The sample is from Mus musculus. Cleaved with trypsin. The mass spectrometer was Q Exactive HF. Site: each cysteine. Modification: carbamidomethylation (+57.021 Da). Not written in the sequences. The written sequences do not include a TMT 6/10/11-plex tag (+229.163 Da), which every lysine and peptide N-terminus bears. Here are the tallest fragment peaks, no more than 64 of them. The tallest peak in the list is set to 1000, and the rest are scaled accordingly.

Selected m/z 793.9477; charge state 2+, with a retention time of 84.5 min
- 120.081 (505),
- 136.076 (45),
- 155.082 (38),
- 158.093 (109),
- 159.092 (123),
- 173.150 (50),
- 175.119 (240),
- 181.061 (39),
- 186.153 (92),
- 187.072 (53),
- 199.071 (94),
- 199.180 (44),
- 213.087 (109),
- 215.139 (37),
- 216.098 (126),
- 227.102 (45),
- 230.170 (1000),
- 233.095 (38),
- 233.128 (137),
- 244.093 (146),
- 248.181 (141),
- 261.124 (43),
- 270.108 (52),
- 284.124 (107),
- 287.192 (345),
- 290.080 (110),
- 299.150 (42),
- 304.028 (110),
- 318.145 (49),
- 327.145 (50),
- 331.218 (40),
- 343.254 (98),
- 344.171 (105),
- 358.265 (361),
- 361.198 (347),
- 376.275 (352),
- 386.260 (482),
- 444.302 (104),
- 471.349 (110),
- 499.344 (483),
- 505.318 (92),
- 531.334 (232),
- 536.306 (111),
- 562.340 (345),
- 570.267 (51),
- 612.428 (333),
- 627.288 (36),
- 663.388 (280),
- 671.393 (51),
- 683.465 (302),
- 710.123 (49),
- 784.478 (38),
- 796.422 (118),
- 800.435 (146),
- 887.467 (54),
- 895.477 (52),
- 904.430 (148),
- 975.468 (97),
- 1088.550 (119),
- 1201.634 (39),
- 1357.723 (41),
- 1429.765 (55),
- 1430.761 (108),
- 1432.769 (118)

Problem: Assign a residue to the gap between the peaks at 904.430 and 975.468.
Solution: Gap of 71.038 observed, consistent with residue mass 71.037 for alanine (A).

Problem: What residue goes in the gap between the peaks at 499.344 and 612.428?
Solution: A residue mass of 113.084, that of leucine or isoleucine (L/I), matches the observed gap of 113.084.

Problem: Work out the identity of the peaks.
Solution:
- Y immonium, 136.076
- internal GP, 155.082
- y1-NH3, 158.093
- W immonium, 159.092
- y1, 175.119
- internal PE, 227.102
- intact tag, 230.170
- internal PY-CO, 233.128
- internal PY, 261.124
- internal GPE, 284.124
- b1, 287.192
- internal PYG, 318.145
- y2-NH3, 344.171
- a2, 358.265
- y2, 361.198
- b2, 386.260
- a3, 471.349
- b3, 499.344
- y4-NH3, 570.267
- b4, 612.428
- y5-NH3, 627.288
- b5, 683.465
- y7, 904.430
- y8, 975.468
- y9, 1088.550
- y10, 1201.634

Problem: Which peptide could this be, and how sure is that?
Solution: GVILAPYGPEWR
Assignment confidence: very high

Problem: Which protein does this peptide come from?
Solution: Cytochrome P450 2D26 (Cyp2d26, Q8CIM7), residues 121 to 132.

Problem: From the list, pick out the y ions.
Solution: y1, y2, y7, y8, y9 and y10.

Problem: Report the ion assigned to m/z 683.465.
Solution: The peak at m/z 683.465 is b5: the first 5 residues (GVILA), charge 1+.